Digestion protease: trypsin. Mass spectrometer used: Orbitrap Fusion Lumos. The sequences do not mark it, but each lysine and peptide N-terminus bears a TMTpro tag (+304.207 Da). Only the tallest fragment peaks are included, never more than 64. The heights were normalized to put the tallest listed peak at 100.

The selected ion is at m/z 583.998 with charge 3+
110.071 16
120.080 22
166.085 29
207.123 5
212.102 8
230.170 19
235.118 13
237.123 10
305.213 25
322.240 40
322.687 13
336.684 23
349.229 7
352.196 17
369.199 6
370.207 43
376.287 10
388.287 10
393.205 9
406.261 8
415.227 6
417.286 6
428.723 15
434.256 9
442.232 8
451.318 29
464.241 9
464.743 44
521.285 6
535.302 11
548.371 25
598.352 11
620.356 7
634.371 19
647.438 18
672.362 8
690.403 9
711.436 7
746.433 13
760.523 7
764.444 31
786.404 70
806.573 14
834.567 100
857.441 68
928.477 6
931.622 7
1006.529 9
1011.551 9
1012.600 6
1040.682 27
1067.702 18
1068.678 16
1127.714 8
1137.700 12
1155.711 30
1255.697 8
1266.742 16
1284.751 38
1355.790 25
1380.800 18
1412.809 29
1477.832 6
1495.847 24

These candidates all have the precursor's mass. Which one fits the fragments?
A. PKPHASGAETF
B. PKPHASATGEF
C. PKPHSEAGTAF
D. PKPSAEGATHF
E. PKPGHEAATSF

PKPHSEAGTAF, listed as C.

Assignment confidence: near certain
Fragment annotation: 166.085: y1, 237.123: y2, 834.567: b2, 931.622: b3, 1068.678: b4, 1155.711: b5, 1284.751: b6, 1355.790: b7, 1412.809: b8, 1137.700: b5-H2O, 1266.742: b6-H2O, 634.371: b6-NH3++, 1495.847: b9-H2O, 806.573: a2, 1040.682: a4, 1127.714: a5, 110.071: immonium H, 120.080: immonium F, 305.213: intact tag